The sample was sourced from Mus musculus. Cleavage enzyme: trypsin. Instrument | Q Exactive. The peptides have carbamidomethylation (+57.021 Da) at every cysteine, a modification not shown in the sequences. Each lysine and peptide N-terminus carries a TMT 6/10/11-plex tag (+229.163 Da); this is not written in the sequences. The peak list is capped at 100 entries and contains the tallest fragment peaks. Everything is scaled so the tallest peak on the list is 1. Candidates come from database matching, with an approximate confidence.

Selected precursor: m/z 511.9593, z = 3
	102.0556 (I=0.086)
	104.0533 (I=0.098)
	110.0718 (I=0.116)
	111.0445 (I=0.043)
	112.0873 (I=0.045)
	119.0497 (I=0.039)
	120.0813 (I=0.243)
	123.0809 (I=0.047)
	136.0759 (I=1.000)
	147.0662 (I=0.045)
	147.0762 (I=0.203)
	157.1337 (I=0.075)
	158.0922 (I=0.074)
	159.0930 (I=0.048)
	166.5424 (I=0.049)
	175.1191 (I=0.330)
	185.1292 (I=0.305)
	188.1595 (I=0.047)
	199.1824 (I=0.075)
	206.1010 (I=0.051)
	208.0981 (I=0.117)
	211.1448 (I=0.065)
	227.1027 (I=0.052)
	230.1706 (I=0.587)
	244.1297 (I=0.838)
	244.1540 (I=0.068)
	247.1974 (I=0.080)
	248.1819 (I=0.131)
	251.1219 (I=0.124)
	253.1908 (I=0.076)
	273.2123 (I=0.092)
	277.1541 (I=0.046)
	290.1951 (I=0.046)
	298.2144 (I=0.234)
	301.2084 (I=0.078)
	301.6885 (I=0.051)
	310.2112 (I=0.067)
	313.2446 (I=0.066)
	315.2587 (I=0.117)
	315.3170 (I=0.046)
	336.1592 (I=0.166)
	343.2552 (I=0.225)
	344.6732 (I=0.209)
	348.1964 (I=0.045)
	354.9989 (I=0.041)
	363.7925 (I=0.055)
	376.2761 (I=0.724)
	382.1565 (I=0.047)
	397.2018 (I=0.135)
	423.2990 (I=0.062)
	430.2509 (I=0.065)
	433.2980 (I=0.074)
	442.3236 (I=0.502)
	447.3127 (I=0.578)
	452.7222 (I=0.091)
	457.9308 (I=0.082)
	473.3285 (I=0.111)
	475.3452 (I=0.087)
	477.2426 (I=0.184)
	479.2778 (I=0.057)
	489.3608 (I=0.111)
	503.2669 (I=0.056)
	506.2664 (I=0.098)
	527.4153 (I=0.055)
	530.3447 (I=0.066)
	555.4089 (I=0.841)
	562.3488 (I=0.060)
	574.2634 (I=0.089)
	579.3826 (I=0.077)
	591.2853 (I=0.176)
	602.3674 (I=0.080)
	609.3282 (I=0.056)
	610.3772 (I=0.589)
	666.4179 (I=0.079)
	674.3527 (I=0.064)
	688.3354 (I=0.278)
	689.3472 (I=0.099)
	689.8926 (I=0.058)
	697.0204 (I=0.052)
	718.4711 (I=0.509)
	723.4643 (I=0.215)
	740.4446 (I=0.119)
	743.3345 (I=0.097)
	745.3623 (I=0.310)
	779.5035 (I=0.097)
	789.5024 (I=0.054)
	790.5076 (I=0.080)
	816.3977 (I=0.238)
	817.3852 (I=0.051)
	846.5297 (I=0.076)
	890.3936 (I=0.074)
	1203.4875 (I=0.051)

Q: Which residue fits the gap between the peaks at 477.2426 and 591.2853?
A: The gap comes to 114.0427. The residue that fits is asparagine (N), residue mass 114.0429.

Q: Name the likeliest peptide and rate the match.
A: LVIYAGPNTNSR (confidence 0.99)

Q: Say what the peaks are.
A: {"Y immonium": 136.0759, "b(3)": 555.4089, "whole tag": 230.1706, "b(4)": 718.4711, "b(2)": 442.3236, "y(1)": 175.1191, "y(7)": 745.3623, "y(6)": 688.3354, "y(8)": 816.3977, "b(1)": 343.2552, "y(6)^2": 344.6732, "y(4)": 477.2426, "y(5)": 591.2853, "y(6)-17^2": 336.1592, "a(1)": 315.2587, "y(5)-17": 574.2634, "b(6)": 846.5297, "y(1)-17": 158.0922, "a(3)": 527.4153, "b(5)": 789.5024, "R-17 immonium": 112.0873}

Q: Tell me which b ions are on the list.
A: b1, b2, b3, b4, b5 and b6.